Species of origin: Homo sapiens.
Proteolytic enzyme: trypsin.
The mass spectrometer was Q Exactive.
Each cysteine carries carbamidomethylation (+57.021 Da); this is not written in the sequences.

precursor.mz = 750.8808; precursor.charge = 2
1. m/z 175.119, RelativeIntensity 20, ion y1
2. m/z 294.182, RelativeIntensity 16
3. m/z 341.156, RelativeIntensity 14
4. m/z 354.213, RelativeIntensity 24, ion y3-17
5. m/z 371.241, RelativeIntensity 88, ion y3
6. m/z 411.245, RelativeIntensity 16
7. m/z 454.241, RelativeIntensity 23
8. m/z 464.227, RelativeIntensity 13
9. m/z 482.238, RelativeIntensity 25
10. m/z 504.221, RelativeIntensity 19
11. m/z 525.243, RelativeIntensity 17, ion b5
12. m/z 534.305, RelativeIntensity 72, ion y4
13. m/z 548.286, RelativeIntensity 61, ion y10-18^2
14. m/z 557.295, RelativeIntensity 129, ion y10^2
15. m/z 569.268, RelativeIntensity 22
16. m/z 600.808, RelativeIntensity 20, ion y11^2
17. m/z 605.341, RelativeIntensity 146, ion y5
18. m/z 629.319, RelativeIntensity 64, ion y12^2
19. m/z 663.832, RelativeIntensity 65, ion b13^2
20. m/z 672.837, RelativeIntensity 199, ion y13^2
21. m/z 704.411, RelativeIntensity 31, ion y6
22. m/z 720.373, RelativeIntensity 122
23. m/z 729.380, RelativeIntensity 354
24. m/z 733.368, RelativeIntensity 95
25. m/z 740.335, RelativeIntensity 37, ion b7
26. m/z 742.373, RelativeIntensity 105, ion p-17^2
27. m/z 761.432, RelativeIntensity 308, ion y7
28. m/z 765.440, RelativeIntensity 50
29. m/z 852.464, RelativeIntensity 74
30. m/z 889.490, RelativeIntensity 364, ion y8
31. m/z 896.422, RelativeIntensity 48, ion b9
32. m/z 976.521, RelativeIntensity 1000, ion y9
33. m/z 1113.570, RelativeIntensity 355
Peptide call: (+43.01)-LSGSHSQGVAYPVR (prob. 90%)
Chemical formula: C64H101N21O21; Monoisotopic mass: 1499.7481 Da; Precursor mass error: -0.7 ppm; Bond coverage: 12 of 13; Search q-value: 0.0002; Taxon: Homo sapiens; Measured neutral mass: 1499.747 Da; Order not shown by the fragments: P12-V13